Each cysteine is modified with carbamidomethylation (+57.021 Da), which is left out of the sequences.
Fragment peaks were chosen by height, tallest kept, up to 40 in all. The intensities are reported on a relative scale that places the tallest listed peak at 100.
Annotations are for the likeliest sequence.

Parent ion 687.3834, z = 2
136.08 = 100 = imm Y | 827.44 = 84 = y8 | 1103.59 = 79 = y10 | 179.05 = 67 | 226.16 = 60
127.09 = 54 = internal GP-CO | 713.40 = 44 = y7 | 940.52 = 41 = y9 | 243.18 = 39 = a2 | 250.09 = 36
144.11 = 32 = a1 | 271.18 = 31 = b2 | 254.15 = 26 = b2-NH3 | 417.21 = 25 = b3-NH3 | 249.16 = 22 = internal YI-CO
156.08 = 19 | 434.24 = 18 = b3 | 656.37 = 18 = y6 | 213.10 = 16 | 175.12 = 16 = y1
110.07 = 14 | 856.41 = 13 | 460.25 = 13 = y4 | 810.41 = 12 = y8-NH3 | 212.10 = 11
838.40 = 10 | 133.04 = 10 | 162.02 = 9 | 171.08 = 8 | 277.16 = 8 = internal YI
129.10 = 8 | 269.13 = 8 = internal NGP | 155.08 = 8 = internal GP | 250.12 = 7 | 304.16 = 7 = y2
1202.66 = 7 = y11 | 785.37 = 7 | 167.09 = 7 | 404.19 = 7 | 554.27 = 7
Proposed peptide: K(carb)VYINGPVGVER [75%]; alternatively (carb)-KVYINGPVGVER [15%]
Source protein: Small ribosomal subunit protein eS19 (rps19e, A0A2L1CAD7)
Taxon: Methanococcus maripaludis

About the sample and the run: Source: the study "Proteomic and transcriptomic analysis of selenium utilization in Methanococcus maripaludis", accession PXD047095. The sample material stems from Methanococcus maripaludis. Sample details: strain: JJ (DSM 2067); genome: CP026606; material: cells; medium: McSe medium. Proteolysis: trypsin. Instrument: Q Exactive (fragmentation by HCD).